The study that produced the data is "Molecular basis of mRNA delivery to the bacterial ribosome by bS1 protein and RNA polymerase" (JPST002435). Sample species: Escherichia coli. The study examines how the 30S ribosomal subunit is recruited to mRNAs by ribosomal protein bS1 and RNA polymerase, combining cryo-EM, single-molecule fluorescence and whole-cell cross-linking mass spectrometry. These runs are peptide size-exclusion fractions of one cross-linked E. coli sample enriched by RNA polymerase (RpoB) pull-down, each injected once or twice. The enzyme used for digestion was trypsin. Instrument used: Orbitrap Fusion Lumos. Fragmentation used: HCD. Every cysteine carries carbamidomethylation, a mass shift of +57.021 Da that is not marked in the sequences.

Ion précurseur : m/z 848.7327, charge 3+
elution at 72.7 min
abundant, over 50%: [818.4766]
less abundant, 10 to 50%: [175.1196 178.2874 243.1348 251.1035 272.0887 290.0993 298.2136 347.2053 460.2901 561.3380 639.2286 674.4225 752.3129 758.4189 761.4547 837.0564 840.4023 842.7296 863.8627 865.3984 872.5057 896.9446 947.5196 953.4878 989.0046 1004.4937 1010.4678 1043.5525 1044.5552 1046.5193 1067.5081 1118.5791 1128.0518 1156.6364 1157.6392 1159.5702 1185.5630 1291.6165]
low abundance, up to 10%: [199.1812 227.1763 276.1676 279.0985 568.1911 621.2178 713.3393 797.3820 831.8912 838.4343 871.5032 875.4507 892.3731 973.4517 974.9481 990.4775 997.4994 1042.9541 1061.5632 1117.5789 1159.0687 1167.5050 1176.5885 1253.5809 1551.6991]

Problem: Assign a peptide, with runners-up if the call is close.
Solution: SSDYDAIIKEMDDNEGSLTLATR
Confidence: 99%
Could also be: none

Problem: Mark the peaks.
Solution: 175.12 y1; 199.18 int(II-CO); 227.18 int(II); 251.10 int(DY-CO); 272.09 b3-H2O; 276.17 y2; 279.10 int(DY); 290.10 b3; 298.21 int(AII); 347.21 y3; 460.29 y4; 561.34 y5; 568.19 b5; 621.22 b6-H2O; 639.23 b6; 674.42 y6; 752.31 b7; 761.45 y7; 818.48 y8; 831.89 y15-NH3 2+; 840.40 y15 2+; 842.73 parent-H2O 3+; 863.86 b15 2+; 865.40 b8; 892.37 b16 2+; 896.94 y16 2+; 947.52 y9; 953.49 y17 2+; 989.00 y18 2+; 1042.95 b19 2+; 1043.55 y10-H2O; 1046.52 y19 2+; 1061.56 y10; 1128.05 y20 2+; 1159.57 y11-NH3; 1176.59 y11; 1185.56 y21 2+; 1253.58 b11; 1291.62 y12; 1551.70 y14

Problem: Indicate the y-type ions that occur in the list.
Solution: y1, y2, y3, y4, y5, y6, y7, y8, y9, y10, y11, y12, y14, y15, y16, y17, y18, y19, y20 and y21.

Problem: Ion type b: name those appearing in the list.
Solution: b3, b5, b6, b7, b8, b11, b15, b16 and b19.